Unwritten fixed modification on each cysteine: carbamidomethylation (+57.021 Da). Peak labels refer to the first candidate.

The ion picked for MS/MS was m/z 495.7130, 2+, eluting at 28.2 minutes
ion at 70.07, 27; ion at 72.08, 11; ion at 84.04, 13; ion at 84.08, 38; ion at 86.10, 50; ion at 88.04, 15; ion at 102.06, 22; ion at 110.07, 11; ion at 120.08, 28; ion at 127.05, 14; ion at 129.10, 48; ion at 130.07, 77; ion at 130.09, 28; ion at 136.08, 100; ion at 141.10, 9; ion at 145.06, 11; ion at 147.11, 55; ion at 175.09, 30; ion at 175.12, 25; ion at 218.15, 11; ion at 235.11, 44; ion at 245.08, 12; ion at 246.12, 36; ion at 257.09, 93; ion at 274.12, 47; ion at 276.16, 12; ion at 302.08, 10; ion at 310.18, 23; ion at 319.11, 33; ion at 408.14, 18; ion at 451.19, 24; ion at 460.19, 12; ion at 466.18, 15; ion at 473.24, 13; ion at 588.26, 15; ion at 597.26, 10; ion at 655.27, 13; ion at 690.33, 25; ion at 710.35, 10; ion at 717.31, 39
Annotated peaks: 147.11 (y1); 310.18 (y2); 473.24 (y3); 588.26 (y4); 717.31 (y5); 274.12 (b2); 129.10 (y1-H2O); 130.09 (y1-NH3); 246.12 (a2); 408.14 (int(EDY)); 72.08 (imm(V)); 84.04 (imm(E-H2O)); 84.08 (imm(K-NH3)); 88.04 (imm(D)); 102.06 (imm(E)); 136.08 (imm(Y))
Candidate sequences:
1. (+43.01)-MVEDYYK 99%
Monoisotopic mass: 989.4164 Da; Error: -5.0 ppm; Explained intensity: 46%; Backbone bonds with an ion: 5 of 6; Protein: Plexin-B2 (PLXNB2, O15031); Protein positions: 1751-1757; Species: Homo sapiens

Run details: Sample origin: Homo sapiens. Proteins were subjected to digestion with trypsin. Ions fragmented via HCD.